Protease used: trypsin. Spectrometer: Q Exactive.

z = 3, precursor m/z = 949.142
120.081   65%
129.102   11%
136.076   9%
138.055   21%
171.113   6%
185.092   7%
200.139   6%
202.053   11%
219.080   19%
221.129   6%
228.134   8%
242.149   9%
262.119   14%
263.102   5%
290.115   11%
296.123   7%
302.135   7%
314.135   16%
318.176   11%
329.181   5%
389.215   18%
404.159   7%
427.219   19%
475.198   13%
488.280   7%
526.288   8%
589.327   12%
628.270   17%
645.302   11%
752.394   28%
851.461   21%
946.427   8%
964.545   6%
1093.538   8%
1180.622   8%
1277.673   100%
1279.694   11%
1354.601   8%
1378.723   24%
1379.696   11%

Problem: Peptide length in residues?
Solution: Residue count: 27.

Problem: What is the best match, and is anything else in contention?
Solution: AM[+15.9949]ANAGISVDFFNITPSEIVYTVAGNK, probability 0.99

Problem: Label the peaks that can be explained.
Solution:
ion	m/z
imm(F)	120.081
y1-H2O	129.102
imm(Y)	136.076
GI internal	171.113
PS internal	185.092
NI-CO internal	200.139
b2	219.080
NI internal	228.134
AGI internal	242.149
a3	262.119
DF internal	263.102
b3	290.115
PSE-H2O internal	296.123
SVD internal	302.135
PSE internal	314.135
y3	318.176
NIT internal	329.181
y4	389.215
b4	404.159
PSEI internal	427.219
b5	475.198
y5	488.280
PSEIV internal	526.288
y6	589.327
b7-NH3	628.270
b7	645.302
y7	752.394
y8	851.461
b10	946.427
y9	964.545
y11	1180.622
y12	1277.673
b13	1354.601
y13	1378.723

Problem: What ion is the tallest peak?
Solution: m/z 1277.673 is due to y12, that is, the last 12 residues (PSEIVYTVAGNK), charge 1+.

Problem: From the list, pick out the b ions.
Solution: b2, b3, b4, b5, b7, b10 and b13.